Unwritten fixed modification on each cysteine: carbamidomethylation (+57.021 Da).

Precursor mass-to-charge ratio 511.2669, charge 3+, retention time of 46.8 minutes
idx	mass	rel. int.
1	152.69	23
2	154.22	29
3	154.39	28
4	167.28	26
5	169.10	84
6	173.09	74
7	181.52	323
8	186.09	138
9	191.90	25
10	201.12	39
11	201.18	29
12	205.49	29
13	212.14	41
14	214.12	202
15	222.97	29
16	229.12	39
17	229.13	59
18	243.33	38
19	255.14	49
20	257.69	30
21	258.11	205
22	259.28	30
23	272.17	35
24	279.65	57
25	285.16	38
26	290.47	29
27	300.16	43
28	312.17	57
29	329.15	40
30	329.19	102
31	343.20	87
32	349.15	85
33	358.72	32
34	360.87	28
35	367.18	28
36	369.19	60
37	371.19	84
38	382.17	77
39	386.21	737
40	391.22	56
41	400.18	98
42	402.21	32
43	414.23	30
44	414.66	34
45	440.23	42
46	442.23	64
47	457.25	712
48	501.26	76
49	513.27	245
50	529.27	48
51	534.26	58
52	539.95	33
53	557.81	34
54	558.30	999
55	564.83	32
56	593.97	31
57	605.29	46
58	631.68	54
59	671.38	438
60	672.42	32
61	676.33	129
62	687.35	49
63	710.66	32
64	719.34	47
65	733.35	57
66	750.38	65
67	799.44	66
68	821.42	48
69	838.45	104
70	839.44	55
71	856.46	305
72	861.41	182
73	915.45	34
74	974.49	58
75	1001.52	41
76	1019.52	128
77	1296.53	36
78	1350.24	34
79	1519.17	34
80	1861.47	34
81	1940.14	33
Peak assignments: 272.17: y2; 329.19: y3; 386.21: y4; 457.25: y5; 229.13: y5²⁺; 558.30: y6; 279.65: y6²⁺; 671.38: y7; 799.44: y8; 856.46: y9; 1019.52: y10; 214.12: b3; 285.16: b4; 400.18: b5; 513.27: b6; 676.33: b7; 733.35: b8; 861.41: b9; 974.49: b10; 255.14: y2-NH3; 312.17: y3-NH3; 369.19: y4-NH3; 440.23: y5-NH3; 391.22: y8-H2O²⁺; 838.45: y9-H2O; 839.44: y9-NH3; 1001.52: y10-H2O; 501.26: y10-H2O²⁺; 557.81: y11-H2O²⁺; 382.17: b5-H2O; 173.09: TA internal; 186.09: GQ internal; 201.12: DL-CO internal; 229.12: DL internal; 258.11: AAD internal; 300.16: ADL internal; 329.15: AAAD internal; 343.20: QLT internal; 349.15: YGQ internal; 371.19: AADL internal; 414.23: QLTA internal
Possible sequences:
1) AAAADLYGQLTAGGPR, near certain
Modifications: none
Elemental formula: C66H106N20O22
Calculated monoisotopic mass: 1530.7791 Da
Precursor error: -0.1 ppm
Explained intensity: 77%
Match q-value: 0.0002
Source protein: Acyl-coenzyme A oxidase (CHLRE_16g687350v5, A0A2K3CUM5)
Residues: 589-604
Protein's organism: Chlamydomonas reinhardtii
Observed mass: 1530.779 Da
Residues whose order the peaks leave open: P15-R16

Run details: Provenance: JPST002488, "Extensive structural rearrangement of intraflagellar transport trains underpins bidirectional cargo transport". Species of origin: Chlamydomonas reinhardtii. Sample details: strain: CC-4422 (dhc1b-3, mt+); genotype: dhc1b-3 temperature-sensitive dynein-2 heavy chain mutant; material: cilia; treatment: 34 °C for 10 hours, in situ DSSO cross-linking; medium: Tris-acetate-phosphate (TAP); extract: DSSO cross-linked peptides, size exclusion chromatography fraction; fraction: SEC C4. Enzymatic digestion was performed using trypsin. The data come from Orbitrap Eclipse.